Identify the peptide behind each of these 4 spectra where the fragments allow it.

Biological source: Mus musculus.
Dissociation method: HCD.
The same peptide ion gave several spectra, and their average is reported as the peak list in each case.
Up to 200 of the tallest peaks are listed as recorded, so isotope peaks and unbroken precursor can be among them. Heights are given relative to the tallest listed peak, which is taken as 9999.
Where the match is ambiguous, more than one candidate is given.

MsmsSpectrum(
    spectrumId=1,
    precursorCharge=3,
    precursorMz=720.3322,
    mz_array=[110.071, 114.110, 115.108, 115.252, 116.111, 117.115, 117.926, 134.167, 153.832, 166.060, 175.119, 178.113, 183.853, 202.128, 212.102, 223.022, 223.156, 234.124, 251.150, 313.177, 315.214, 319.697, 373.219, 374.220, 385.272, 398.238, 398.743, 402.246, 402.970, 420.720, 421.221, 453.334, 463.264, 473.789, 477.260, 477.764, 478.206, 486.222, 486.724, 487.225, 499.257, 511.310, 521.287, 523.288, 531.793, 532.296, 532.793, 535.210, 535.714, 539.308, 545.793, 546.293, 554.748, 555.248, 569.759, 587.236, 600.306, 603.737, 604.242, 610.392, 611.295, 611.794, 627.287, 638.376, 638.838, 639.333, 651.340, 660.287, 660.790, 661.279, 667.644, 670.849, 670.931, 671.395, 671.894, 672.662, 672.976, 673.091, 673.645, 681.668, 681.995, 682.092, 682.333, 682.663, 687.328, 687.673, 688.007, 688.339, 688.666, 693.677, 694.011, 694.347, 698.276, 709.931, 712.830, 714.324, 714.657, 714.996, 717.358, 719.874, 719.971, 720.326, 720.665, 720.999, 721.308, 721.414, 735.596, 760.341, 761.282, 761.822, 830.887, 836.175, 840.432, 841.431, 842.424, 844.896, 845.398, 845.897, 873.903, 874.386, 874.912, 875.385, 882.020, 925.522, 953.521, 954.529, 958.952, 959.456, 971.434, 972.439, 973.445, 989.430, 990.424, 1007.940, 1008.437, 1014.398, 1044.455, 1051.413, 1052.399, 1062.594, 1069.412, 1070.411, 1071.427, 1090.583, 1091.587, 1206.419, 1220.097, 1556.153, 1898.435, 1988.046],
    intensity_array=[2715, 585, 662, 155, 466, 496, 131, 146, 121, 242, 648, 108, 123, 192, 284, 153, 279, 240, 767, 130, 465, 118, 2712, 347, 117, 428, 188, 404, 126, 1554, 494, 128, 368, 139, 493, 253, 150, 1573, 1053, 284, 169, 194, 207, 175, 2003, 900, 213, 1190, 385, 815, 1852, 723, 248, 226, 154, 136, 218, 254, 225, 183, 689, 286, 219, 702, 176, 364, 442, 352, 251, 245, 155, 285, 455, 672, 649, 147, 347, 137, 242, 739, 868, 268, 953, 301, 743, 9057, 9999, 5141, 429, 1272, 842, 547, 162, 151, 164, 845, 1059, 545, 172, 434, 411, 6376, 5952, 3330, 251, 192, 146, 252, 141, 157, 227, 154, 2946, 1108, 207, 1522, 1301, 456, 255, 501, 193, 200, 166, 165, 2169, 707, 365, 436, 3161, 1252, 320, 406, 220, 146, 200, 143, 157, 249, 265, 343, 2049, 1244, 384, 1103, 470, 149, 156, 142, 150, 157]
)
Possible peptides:
* (itraq4)-GLSHVSDLHPNC(cam)TGS(ph)PTR (near certain)
PTMs: an iTRAQ 4-plex tag on the N-terminus, carbamidomethylation on C12 and phosphorylation on S15
Bond coverage: 12 of 17
Marked peaks: [(175.12, "y_1"), (373.22, "y_3"), (698.28, "y_6"), (1069.41, "y_9"), (535.21, "y_9++"), (603.74, "y_10++"), (660.29, "y_11++"), (202.13, "b_1"), (315.21, "b_2"), (402.25, "b_3"), (539.31, "b_4"), (638.38, "b_5"), (319.70, "b_5++"), (840.43, "b_7"), (420.72, "b_7++"), (953.52, "b_8"), (477.26, "b_8++"), (1090.58, "b_9"), (545.79, "b_9++"), (651.34, "b_11++"), (178.11, "y_3-H2O++"), (499.26, "y_5-H3PO4"), (600.31, "y_6-H3PO4"), (760.34, "y_7-H3PO4"), (874.39, "y_8-H3PO4"), (971.43, "y_9-H3PO4"), (1051.41, "y_9-H2O"), (1052.40, "y_9-NH3"), (486.22, "y_9-H3PO4++"), (554.75, "y_10-H3PO4++"), (611.30, "y_11-H3PO4++"), (873.90, "y_16-H3PO4++"), (521.29, "b_4-H2O"), (844.90, "b_15-H3PO4++"), (511.31, "a_4"), (925.52, "a_8"), (1062.59, "a_9"), (687.67, "parent-H3PO4+++"), (714.32, "parent-H2O+++"), (720.33, "parent+++"), (212.10, "internal PN"), (223.16, "internal LH-CO"), (251.15, "internal LH"), (110.07, "immonium H"), (114.11, "tag reporter"), (115.11, "tag reporter"), (116.11, "tag reporter"), (117.12, "tag reporter"), (374.22, "y_3 M+1"), (421.22, "b_7++ M+1"), (477.76, "b_8++ M+1"), (486.72, "y_9-H3PO4++ M+1"), (487.23, "y_9-H3PO4++ M+2"), (535.71, "y_9++ M+1"), (546.29, "b_9++ M+1"), (555.25, "y_10-H3PO4++ M+1"), (604.24, "y_10++ M+1"), (611.79, "y_11-H3PO4++ M+1"), (660.79, "y_11++ M+1"), (688.01, "parent-H3PO4+++ M+1"), (688.34, "parent-H3PO4+++ M+2"), (688.67, "parent-H3PO4+++ M+3"), (714.66, "parent-H2O+++ M+1"), (715.00, "parent-H2O+++ M+2"), (720.67, "parent+++ M+1"), (721.00, "parent+++ M+2"), (841.43, "b_7 M+1"), (842.42, "b_7 M+2"), (845.40, "b_15-H3PO4++ M+1"), (845.90, "b_15-H3PO4++ M+2"), (875.39, "y_8-H3PO4 M+1"), (954.53, "b_8 M+1"), (972.44, "y_9-H3PO4 M+1"), (973.45, "y_9-H3PO4 M+2"), (1070.41, "y_9 M+1"), (1071.43, "y_9 M+2"), (1091.59, "b_9 M+1")]

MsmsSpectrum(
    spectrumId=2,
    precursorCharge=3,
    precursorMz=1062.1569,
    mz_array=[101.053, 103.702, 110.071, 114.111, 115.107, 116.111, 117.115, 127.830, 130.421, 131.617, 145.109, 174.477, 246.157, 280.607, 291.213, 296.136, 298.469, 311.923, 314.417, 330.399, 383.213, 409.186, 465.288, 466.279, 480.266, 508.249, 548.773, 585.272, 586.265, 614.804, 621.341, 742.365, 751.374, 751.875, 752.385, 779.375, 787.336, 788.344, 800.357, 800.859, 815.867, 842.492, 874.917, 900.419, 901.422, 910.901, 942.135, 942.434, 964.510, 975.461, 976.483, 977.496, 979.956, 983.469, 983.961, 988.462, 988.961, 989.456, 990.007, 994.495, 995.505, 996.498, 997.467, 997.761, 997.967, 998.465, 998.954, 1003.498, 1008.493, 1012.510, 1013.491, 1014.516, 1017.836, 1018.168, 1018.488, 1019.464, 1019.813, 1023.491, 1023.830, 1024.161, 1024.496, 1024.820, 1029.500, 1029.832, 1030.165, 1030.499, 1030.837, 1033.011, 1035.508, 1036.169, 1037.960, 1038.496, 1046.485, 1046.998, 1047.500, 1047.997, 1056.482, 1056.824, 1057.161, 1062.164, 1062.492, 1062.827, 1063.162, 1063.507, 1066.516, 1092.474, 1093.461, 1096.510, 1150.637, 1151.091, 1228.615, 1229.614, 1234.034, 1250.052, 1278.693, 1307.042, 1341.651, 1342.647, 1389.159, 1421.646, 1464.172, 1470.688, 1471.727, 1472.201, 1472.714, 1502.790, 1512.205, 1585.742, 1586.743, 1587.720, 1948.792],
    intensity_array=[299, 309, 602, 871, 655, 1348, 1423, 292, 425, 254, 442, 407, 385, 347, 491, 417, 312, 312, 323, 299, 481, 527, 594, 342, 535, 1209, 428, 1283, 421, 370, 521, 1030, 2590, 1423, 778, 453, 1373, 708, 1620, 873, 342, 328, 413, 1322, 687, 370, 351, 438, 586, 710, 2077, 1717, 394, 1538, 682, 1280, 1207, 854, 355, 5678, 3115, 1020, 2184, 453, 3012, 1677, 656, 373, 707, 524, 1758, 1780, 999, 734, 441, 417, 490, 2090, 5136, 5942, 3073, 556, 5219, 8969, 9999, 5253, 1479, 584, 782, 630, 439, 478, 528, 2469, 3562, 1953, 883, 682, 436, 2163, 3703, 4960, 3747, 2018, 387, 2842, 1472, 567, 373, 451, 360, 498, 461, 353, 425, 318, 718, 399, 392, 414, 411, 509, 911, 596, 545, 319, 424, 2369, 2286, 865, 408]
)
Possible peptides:
* (itraq4)-THSDSDILTNIEDPSSHVPEFS(ph)SSSK(itraq4) (toss-up)
* (itraq4)-THSDSDILTNIEDPSSHVPEFSS(ph)SSK(itraq4) (toss-up)
Protein match: Fibrinogen alpha chain (Fga, E9PV24)
Marked peaks (best match): [(291.21, "y_1"), (465.29, "y_3"), (1092.47, "y_8"), (800.36, "y_13++"), (246.16, "b_1"), (383.21, "b_2"), (585.27, "b_4"), (787.34, "b_6"), (900.42, "b_7"), (1013.49, "b_8"), (1228.62, "b_10"), (614.80, "b_10++"), (1341.65, "b_11"), (1470.69, "b_12"), (1585.74, "b_13"), (997.47, "b_17++"), (1047.00, "b_18++"), (621.34, "y_5-H3PO4"), (994.50, "y_8-H3PO4"), (751.37, "y_13-H3PO4++"), (1096.51, "b_9-H2O"), (548.77, "b_9-H2O++"), (988.46, "b_17-H2O++"), (1038.50, "b_18-NH3++"), (1029.50, "parent-H3PO4+++"), (1056.48, "parent-NH3+++"), (1062.16, "parent+++"), (409.19, "internal PSSH"), (508.25, "internal PSSHV"), (110.07, "immonium H"), (145.11, "intact tag"), (114.11, "tag reporter"), (115.11, "tag reporter"), (116.11, "tag reporter"), (117.12, "tag reporter"), (586.27, "b_4 M+1"), (751.88, "y_13-H3PO4++ M+1"), (752.39, "y_13-H3PO4++ M+2"), (788.34, "b_6 M+1"), (800.86, "y_13++ M+1"), (901.42, "b_7 M+1"), (988.96, "b_17-H2O++ M+1"), (989.46, "b_17-H2O++ M+2"), (995.51, "y_8-H3PO4 M+1"), (996.50, "y_8-H3PO4 M+2"), (997.97, "b_17++ M+1"), (998.47, "b_17++ M+2"), (998.95, "b_17++ M+3"), (1029.83, "parent-H3PO4+++ M+1"), (1030.17, "parent-H3PO4+++ M+2"), (1030.50, "parent-H3PO4+++ M+3"), (1047.50, "b_18++ M+1"), (1048.00, "b_18++ M+2"), (1056.82, "parent-NH3+++ M+1"), (1057.16, "parent-NH3+++ M+2"), (1062.49, "parent+++ M+1"), (1062.83, "parent+++ M+2"), (1063.16, "parent+++ M+3"), (1093.46, "y_8 M+1"), (1229.61, "b_10 M+1"), (1342.65, "b_11 M+1"), (1586.74, "b_13 M+1")]

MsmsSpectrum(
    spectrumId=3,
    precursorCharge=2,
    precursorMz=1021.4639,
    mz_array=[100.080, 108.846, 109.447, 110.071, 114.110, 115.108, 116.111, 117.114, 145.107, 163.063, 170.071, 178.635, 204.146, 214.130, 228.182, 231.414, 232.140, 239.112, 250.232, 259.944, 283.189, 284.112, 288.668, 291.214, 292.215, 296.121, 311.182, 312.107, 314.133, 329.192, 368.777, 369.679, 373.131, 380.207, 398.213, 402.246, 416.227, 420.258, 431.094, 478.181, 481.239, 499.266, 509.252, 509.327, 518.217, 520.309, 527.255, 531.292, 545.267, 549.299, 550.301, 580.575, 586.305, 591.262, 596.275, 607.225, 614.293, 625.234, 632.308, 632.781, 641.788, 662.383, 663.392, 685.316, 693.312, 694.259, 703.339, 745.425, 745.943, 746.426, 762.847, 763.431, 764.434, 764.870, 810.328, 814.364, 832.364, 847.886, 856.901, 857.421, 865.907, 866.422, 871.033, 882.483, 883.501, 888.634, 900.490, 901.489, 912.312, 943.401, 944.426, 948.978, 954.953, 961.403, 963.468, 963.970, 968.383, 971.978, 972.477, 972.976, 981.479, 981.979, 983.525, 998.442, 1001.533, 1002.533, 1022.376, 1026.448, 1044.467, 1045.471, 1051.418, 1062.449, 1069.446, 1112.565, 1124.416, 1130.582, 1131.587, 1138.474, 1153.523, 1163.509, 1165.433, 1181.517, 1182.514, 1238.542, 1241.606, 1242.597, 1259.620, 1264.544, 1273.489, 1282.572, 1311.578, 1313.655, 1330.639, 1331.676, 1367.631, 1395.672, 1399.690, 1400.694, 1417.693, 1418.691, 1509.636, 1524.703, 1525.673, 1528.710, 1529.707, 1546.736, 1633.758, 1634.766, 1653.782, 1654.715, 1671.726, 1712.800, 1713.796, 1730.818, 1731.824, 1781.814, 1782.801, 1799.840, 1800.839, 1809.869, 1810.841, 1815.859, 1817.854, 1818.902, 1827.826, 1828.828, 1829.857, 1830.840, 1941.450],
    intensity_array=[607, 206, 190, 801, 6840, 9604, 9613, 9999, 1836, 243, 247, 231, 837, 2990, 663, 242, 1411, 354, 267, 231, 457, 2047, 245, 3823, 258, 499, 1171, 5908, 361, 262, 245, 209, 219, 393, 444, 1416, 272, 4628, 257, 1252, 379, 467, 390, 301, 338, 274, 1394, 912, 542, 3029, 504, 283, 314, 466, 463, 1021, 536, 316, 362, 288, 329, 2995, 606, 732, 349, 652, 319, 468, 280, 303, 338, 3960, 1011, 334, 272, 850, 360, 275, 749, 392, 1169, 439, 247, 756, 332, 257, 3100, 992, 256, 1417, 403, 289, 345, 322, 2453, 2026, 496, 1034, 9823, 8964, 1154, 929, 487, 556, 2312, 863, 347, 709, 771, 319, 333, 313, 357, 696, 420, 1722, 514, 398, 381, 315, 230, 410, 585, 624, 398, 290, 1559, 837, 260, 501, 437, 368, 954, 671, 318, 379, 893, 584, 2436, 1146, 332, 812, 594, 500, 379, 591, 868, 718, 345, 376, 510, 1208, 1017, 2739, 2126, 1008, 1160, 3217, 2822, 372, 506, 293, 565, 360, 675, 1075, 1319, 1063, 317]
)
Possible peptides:
* (itraq4)-S(ph)PSESAEETHTLEEK(itraq4) (near certain)
PTMs: an iTRAQ 4-plex tag on the N-terminus, phosphorylation on S1 and an iTRAQ 4-plex tag on K15
Bond coverage: 13 of 14
Protein match: Ran-binding protein 3 (Ranbp3, Q9CT10)
Marked peaks: [(291.21, "y_1"), (420.26, "y_2"), (549.30, "y_3"), (662.38, "y_4"), (763.43, "y_5"), (900.49, "y_6"), (1001.53, "y_7"), (1130.58, "y_8"), (1259.62, "y_9"), (1417.69, "y_11"), (1546.74, "y_12"), (1633.76, "y_13"), (1730.82, "y_14"), (865.91, "y_14++"), (312.11, "b_1"), (625.23, "b_4"), (402.25, "y_2-H2O"), (531.29, "y_3-H2O"), (745.43, "y_5-H2O"), (882.48, "y_6-H2O"), (983.53, "y_7-H2O"), (1112.57, "y_8-H2O"), (1241.61, "y_9-H2O"), (1399.69, "y_11-H2O"), (1528.71, "y_12-H2O"), (764.87, "y_12-H2O++"), (1712.80, "y_14-H2O"), (856.90, "y_14-H2O++"), (311.18, "b_2-H3PO4"), (398.21, "b_3-H3PO4"), (478.18, "b_3-H2O"), (527.26, "b_4-H3PO4"), (607.23, "b_4-H2O"), (614.29, "b_5-H3PO4"), (694.26, "b_5-H2O"), (814.36, "b_7-H3PO4"), (1044.47, "b_9-H3PO4"), (1124.42, "b_9-H2O"), (1181.52, "b_10-H3PO4"), (591.26, "b_10-H3PO4++"), (1282.57, "b_11-H3PO4"), (641.79, "b_11-H3PO4++"), (1524.70, "b_13-H3PO4"), (762.85, "b_13-H3PO4++"), (284.11, "a_1"), (972.48, "parent-H3PO4++"), (239.11, "internal TH"), (296.12, "internal PSE-H2O"), (314.13, "internal PSE"), (481.24, "internal HTLE"), (110.07, "immonium H"), (145.11, "intact tag"), (114.11, "tag reporter"), (115.11, "tag reporter"), (116.11, "tag reporter"), (117.11, "tag reporter"), (292.22, "y_1 M+1"), (550.30, "y_3 M+1"), (663.39, "y_4 M+1"), (746.43, "y_5-H2O M+1"), (764.43, "y_5 M+1"), (866.42, "y_14++ M+1"), (901.49, "y_6 M+1"), (972.98, "parent-H3PO4++ M+1"), (1002.53, "y_7 M+1"), (1045.47, "b_9-H3PO4 M+1"), (1131.59, "y_8 M+1"), (1182.51, "b_10-H3PO4 M+1"), (1242.60, "y_9-H2O M+1"), (1400.69, "y_11-H2O M+1"), (1418.69, "y_11 M+1"), (1529.71, "y_12-H2O M+1"), (1634.77, "y_13 M+1"), (1713.80, "y_14-H2O M+1"), (1731.82, "y_14 M+1")]

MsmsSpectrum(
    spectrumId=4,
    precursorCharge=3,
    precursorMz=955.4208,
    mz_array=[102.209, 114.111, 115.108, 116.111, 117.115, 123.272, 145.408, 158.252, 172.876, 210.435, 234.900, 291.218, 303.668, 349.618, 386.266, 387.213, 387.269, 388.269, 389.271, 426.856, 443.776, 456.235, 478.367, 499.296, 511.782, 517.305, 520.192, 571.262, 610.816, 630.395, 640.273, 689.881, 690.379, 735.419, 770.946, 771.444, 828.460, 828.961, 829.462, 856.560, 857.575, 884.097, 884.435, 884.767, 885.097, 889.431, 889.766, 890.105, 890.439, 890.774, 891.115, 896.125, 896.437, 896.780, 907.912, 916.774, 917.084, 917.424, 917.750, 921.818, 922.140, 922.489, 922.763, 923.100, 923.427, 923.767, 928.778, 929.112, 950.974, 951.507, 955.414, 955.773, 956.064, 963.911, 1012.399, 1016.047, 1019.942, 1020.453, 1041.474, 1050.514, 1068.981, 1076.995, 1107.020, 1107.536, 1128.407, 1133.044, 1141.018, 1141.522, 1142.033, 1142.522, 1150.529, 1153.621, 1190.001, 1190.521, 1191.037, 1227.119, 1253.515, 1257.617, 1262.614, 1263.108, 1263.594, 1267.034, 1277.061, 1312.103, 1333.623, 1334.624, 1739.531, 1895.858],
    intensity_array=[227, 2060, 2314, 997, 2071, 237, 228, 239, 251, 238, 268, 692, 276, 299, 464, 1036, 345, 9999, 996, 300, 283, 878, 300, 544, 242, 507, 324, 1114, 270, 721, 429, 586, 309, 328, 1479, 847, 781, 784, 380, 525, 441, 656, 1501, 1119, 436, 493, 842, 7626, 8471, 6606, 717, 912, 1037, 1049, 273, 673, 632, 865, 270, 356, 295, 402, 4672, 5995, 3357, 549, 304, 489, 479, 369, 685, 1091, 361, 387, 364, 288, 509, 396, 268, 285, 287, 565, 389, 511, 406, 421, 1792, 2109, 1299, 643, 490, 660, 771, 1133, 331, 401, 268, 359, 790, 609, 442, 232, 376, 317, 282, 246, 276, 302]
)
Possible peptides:
* (itraq4)-AGNS(ph)DS(ph)EEDDANERVDLILEPK(itraq4) (near certain)
PTMs: an iTRAQ 4-plex tag on the N-terminus, phosphorylation on S4, phosphorylation on S6 and an iTRAQ 4-plex tag on K22
Bond coverage: 9 of 21
Protein match: WASH complex subunit 2 (Washc2, Q6PGL7)
Marked peaks: [(291.22, "y_1"), (388.27, "y_2"), (517.31, "y_3"), (630.40, "y_4"), (856.56, "y_6"), (735.42, "y_11++"), (770.95, "y_12++"), (828.46, "y_13++"), (387.21, "b_3"), (499.30, "y_3-H2O"), (1107.02, "y_18-H3PO4++"), (1190.52, "y_19-H3PO4++"), (456.24, "b_4-H3PO4"), (571.26, "b_5-H3PO4"), (1012.40, "b_17-H3PO4++"), (1190.00, "b_20-H3PO4++"), (922.76, "parent-H3PO4+++"), (955.41, "parent+++"), (114.11, "tag reporter"), (115.11, "tag reporter"), (116.11, "tag reporter"), (117.12, "tag reporter"), (389.27, "y_2 M+1"), (771.44, "y_12++ M+1"), (828.96, "y_13++ M+1"), (829.46, "y_13++ M+2"), (857.58, "y_6 M+1"), (923.10, "parent-H3PO4+++ M+1"), (923.43, "parent-H3PO4+++ M+2"), (923.77, "parent-H3PO4+++ M+3"), (1107.54, "y_18-H3PO4++ M+1"), (1191.04, "y_19-H3PO4++ M+1")]